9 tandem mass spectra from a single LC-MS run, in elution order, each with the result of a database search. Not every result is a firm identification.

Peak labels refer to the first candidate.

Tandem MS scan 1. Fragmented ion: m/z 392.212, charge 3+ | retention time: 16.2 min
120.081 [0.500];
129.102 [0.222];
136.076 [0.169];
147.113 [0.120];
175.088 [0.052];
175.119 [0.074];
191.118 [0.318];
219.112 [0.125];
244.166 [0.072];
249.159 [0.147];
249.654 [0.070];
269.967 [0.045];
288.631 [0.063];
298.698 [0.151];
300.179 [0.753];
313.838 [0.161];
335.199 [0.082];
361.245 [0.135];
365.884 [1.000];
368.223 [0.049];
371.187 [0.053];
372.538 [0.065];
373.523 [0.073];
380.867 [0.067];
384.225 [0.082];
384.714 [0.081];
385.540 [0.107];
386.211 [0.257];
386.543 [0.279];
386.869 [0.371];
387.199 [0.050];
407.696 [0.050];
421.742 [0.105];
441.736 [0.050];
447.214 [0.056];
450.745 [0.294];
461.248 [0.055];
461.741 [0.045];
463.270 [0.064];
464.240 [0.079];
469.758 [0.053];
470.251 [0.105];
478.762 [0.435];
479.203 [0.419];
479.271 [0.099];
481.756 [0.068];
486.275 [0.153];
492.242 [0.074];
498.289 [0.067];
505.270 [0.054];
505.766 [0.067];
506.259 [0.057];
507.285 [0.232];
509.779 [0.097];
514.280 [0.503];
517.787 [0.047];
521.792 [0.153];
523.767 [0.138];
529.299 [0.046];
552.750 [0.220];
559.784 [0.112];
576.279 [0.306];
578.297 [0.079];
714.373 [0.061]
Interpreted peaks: [(120.081, "F immonium"), (129.102, "y1-H2O"), (147.113, "y1"), (191.118, "a2"), (219.112, "b2"), (249.654, "y4²⁺"), (300.179, "y5²⁺"), (361.245, "y3"), (386.211, "precursor-H2O³⁺"), (386.543, "precursor-NH3³⁺"), (407.696, "b7²⁺"), (421.742, "y7²⁺"), (461.248, "b4"), (464.240, "b8²⁺"), (469.758, "y8-H2O²⁺"), (470.251, "y8-NH3²⁺"), (478.762, "y8²⁺"), (505.270, "y9-H2O²⁺"), (514.280, "y9²⁺"), (576.279, "b5"), (714.373, "y6")]
Possible peptides:
1. FANKDTHLTK (prob. 0.99)
Calculated monoisotopic mass: 1173.6142 Da
Neutral mass: 1173.614 Da

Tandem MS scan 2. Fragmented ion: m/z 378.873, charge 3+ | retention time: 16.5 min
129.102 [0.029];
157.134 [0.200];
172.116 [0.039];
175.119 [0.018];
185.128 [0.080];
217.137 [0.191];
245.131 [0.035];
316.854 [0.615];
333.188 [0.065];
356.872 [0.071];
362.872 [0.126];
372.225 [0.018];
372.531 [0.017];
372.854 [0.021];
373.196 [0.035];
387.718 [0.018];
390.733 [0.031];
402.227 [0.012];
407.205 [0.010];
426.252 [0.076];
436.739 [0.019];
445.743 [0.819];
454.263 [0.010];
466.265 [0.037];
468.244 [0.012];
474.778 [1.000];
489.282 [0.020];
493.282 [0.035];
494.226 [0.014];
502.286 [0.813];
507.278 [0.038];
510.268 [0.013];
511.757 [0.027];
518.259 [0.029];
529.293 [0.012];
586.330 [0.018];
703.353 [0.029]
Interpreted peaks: [(175.119, "y1"), (217.137, "a2"), (245.131, "b2"), (333.188, "y3"), (373.196, "precursor-NH3³⁺"), (402.227, "y8²⁺"), (436.739, "y9-H2O²⁺"), (445.743, "y9²⁺"), (489.282, "y5"), (493.282, "y10-H2O²⁺"), (502.286, "y10²⁺"), (703.353, "b7")]
Possible peptides:
1. MLSRASGVTGR (prob. 0.99)
Calculated monoisotopic mass: 1133.5975 Da
Neutral mass: 1133.597 Da

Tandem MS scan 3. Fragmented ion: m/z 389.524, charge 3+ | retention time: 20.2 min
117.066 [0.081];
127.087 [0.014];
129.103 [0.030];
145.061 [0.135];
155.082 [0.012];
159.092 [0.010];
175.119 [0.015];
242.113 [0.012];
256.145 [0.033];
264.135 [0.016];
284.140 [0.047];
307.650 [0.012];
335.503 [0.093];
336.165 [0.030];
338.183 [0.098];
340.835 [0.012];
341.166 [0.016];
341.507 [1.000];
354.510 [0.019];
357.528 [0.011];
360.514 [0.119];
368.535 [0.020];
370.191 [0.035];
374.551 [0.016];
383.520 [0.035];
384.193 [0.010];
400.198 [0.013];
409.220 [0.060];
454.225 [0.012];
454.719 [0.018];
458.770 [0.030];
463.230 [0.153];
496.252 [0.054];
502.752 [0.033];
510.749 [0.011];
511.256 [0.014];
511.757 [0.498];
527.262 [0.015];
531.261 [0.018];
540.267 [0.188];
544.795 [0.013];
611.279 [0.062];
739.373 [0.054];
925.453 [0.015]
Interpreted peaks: [(117.066, "a2"), (127.087, "internal GP-CO"), (145.061, "b2"), (155.082, "internal GP"), (159.092, "W immonium"), (175.119, "y1"), (242.113, "b3"), (256.145, "internal PW-CO"), (284.140, "internal PW"), (336.165, "b6²⁺"), (338.183, "y2"), (341.507, "y8³⁺"), (360.514, "y9³⁺"), (370.191, "y6²⁺"), (383.520, "precursor-H2O³⁺"), (409.220, "y3"), (454.225, "y7-H2O²⁺"), (454.719, "y7-NH3²⁺"), (463.230, "y7²⁺"), (496.252, "y4"), (502.752, "y8-H2O²⁺"), (511.757, "y8²⁺"), (527.262, "internal PWKD"), (531.261, "y9-H2O²⁺"), (540.267, "y9²⁺"), (611.279, "y5"), (739.373, "y6"), (925.453, "y7")]
Possible peptides:
1. SGPWKDSAYR (prob. 0.99)
Calculated monoisotopic mass: 1165.5516 Da
Neutral mass: 1165.550 Da

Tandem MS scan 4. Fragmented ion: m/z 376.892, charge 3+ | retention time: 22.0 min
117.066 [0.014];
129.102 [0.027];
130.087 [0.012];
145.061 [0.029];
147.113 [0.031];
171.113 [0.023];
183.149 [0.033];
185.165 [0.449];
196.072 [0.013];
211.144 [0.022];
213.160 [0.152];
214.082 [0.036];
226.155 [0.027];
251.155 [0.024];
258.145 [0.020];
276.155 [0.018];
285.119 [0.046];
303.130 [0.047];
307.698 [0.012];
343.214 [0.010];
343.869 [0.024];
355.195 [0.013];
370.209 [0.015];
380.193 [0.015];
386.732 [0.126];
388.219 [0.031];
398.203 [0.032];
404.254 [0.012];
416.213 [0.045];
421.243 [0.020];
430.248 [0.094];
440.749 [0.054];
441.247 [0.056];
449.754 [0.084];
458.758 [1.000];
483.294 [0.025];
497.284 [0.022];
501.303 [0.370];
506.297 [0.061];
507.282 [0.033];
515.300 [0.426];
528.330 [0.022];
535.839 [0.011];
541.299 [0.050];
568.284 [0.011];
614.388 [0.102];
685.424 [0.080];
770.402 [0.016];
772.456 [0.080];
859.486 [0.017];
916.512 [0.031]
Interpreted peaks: [(117.066, "internal GS-CO"), (129.102, "y1-H2O"), (130.087, "y1-NH3"), (145.061, "internal GS"), (147.113, "y1"), (171.113, "internal LG"), (183.149, "internal LP-CO"), (185.165, "a2"), (211.144, "internal LP"), (213.160, "b2"), (226.155, "internal PK"), (251.155, "y4²⁺"), (258.145, "y2-H2O"), (276.155, "y2"), (303.130, "internal GSSA"), (307.698, "y5²⁺"), (343.214, "y6²⁺"), (343.869, "y10³⁺"), (355.195, "internal PKE"), (386.732, "y7²⁺"), (404.254, "y3"), (421.243, "y8-H2O²⁺"), (430.248, "y8²⁺"), (449.754, "y9-H2O²⁺"), (458.758, "y9²⁺"), (483.294, "y4-H2O"), (501.303, "y4"), (506.297, "y10-H2O²⁺"), (515.300, "y10²⁺"), (614.388, "y5"), (685.424, "y6"), (772.456, "y7"), (859.486, "y8"), (916.512, "y9")]
Possible peptides:
1. VLGSSALPKEK (prob. 0.99)
Calculated monoisotopic mass: 1127.6550 Da
Neutral mass: 1127.654 Da

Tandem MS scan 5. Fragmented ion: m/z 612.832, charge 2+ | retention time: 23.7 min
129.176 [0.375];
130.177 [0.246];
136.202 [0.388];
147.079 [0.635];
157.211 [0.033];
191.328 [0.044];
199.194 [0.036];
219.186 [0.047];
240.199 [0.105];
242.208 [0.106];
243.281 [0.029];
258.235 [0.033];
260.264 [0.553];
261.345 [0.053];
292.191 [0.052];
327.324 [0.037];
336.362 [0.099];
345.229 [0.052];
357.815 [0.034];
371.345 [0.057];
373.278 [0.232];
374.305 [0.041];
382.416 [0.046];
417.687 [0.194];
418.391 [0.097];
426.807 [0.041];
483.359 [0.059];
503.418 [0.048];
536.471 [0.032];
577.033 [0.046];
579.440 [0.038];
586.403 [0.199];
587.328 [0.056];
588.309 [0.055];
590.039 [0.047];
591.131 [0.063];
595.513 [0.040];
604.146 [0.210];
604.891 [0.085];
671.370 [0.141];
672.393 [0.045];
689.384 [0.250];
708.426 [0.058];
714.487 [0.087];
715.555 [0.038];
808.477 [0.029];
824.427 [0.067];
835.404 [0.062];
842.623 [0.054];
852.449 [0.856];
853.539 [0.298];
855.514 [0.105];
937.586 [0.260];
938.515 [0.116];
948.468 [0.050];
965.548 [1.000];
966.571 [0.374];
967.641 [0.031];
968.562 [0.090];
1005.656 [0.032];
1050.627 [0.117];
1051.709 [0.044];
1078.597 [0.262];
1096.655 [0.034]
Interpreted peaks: [(373.278, "y3"), (417.687, "b7-H2O²⁺")]
Possible peptides:
1. RTDNTTYIIK (prob. 0.60)
Neutral mass: 1223.649 Da

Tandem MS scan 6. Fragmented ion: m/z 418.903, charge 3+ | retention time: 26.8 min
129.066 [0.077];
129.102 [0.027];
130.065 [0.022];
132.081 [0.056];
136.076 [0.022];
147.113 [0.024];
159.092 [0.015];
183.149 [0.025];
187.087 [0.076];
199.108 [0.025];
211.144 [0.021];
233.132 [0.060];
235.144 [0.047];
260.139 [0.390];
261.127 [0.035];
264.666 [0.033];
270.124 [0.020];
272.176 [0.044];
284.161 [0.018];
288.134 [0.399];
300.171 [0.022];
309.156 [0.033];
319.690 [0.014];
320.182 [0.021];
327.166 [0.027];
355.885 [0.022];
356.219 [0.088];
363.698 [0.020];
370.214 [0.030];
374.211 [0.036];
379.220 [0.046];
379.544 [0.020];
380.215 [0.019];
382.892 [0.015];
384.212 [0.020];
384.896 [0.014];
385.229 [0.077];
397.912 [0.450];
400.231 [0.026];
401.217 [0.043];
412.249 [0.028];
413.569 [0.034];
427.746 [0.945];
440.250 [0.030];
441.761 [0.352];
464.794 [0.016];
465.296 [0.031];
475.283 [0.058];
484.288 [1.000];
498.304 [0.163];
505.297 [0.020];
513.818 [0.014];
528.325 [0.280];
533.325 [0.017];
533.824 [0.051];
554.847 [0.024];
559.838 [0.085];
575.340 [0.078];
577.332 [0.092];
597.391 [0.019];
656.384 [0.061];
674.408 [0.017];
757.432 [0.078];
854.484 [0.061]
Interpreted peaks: [(129.102, "y1-H2O"), (147.113, "y1"), (159.092, "W immonium"), (183.149, "internal LP-CO"), (199.108, "internal PT"), (211.144, "internal LP"), (260.139, "a2"), (264.666, "y4²⁺"), (270.124, "b2-H2O"), (272.176, "internal WL-CO"), (288.134, "b2"), (300.171, "internal WL"), (309.156, "internal PTQ-H2O"), (320.182, "y5-NH3²⁺"), (327.166, "internal PTQ"), (370.214, "y6-H2O²⁺"), (379.220, "y6²⁺"), (401.217, "b3"), (427.746, "y7²⁺"), (440.250, "internal LPTQ"), (475.283, "y8-H2O²⁺"), (484.288, "y8²⁺"), (528.325, "y4"), (577.332, "y9²⁺"), (656.384, "y5"), (757.432, "y6"), (854.484, "y7")]
Possible peptides:
1. TWLPTQPQRK (prob. 0.99)
Calculated monoisotopic mass: 1253.6881 Da
Neutral mass: 1253.687 Da

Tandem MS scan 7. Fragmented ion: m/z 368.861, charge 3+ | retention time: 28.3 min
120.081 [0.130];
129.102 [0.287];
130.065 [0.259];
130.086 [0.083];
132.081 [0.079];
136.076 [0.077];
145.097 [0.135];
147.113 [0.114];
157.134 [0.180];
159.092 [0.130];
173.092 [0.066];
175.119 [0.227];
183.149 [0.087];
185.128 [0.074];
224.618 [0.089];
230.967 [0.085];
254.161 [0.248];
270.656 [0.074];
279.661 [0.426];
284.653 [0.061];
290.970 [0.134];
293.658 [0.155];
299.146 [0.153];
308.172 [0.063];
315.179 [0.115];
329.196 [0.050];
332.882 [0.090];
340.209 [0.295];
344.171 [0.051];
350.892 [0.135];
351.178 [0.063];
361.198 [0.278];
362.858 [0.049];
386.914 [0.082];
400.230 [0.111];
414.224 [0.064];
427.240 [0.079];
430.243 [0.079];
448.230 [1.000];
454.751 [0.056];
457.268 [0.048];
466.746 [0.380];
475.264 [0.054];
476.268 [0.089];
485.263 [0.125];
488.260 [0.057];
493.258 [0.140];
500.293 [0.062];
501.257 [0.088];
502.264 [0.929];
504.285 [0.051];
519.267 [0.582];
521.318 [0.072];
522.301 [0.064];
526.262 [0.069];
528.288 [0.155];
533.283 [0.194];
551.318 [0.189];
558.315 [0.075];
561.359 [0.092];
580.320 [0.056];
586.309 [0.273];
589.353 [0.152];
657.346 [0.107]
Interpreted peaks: [(145.097, "a2"), (159.092, "W immonium"), (173.092, "b2"), (175.119, "y1"), (224.618, "y3²⁺"), (284.653, "b5-H2O²⁺"), (293.658, "b5²⁺"), (329.196, "b3"), (344.171, "y2-NH3"), (361.198, "y2"), (362.858, "precursor-H2O³⁺"), (400.230, "b4"), (414.224, "internal RAW"), (448.230, "y3"), (466.746, "y7²⁺"), (485.263, "internal ARAW"), (493.258, "y8-H2O²⁺"), (501.257, "y4-H2O"), (502.264, "y8²⁺"), (519.267, "y4"), (558.315, "a5"), (586.309, "b5"), (657.346, "b6")]
Possible peptides:
1. TARAWASWR (prob. 0.99)
Calculated monoisotopic mass: 1103.5625 Da
Neutral mass: 1103.561 Da

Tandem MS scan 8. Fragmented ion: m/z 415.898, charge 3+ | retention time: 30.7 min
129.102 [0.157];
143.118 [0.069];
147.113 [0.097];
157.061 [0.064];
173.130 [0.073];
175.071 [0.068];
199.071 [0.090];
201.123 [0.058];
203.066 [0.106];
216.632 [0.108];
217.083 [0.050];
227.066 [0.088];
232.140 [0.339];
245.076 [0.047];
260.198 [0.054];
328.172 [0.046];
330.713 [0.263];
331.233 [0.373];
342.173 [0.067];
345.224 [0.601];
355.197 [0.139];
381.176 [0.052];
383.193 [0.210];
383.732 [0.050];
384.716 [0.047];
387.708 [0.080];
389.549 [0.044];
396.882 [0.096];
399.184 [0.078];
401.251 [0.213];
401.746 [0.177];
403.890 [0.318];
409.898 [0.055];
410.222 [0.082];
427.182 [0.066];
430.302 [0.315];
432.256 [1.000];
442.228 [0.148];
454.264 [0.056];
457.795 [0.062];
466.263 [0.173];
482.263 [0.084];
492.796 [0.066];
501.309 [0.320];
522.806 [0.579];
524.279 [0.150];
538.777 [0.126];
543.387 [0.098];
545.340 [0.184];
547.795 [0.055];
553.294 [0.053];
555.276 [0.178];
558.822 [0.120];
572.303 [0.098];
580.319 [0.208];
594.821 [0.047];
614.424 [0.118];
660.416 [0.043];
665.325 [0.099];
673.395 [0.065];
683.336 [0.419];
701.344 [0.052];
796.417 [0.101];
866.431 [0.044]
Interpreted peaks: [(173.130, "internal SL-CO"), (175.071, "internal DS-CO"), (201.123, "internal SL"), (203.066, "internal DS"), (216.632, "y4²⁺"), (217.083, "a2"), (227.066, "b2-H2O"), (232.140, "y2"), (245.076, "b2"), (342.173, "b6-H2O²⁺"), (345.224, "y3"), (401.251, "y7²⁺"), (409.898, "precursor-H2O³⁺"), (410.222, "precursor-NH3³⁺"), (427.182, "b4-H2O"), (432.256, "y4"), (442.228, "b8-H2O²⁺"), (457.795, "y8²⁺"), (492.796, "y9-NH3²⁺"), (501.309, "y9²⁺"), (545.340, "y5"), (555.276, "b5-H2O"), (558.822, "y10²⁺"), (673.395, "y6"), (683.336, "b6-H2O"), (701.344, "b6"), (796.417, "b7-H2O")]
Possible peptides:
1. EDSLKQLSLGR (prob. 0.99)
Calculated monoisotopic mass: 1244.6725 Da
Neutral mass: 1244.672 Da

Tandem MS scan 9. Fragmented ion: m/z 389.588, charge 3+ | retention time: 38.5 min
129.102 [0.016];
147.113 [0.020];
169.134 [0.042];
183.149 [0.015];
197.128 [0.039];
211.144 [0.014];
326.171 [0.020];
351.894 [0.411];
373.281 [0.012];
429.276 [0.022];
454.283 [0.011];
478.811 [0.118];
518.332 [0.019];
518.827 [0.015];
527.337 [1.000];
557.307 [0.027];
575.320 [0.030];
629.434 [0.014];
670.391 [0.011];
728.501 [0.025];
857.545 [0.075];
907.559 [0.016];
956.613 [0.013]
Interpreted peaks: [(129.102, "y1-H2O"), (147.113, "y1"), (169.134, "internal PV-CO"), (183.149, "a2"), (197.128, "internal PV"), (211.144, "b2"), (326.171, "internal PVE"), (351.894, "y9³⁺"), (373.281, "y3"), (429.276, "y7²⁺"), (454.283, "b8²⁺"), (478.811, "y8²⁺"), (518.332, "y9-H2O²⁺"), (518.827, "y9-NH3²⁺"), (527.337, "y9²⁺"), (629.434, "y5"), (728.501, "y6"), (857.545, "y7"), (907.559, "b8"), (956.613, "y8")]
Possible peptides:
1. IPVEVQKLLK (prob. 0.99)
Calculated monoisotopic mass: 1165.7434 Da
Neutral mass: 1165.742 Da

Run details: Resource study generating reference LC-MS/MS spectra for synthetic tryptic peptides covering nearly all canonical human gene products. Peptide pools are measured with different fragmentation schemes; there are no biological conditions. Peptide fragmentation: HCD. The sample consists of synthetic peptides.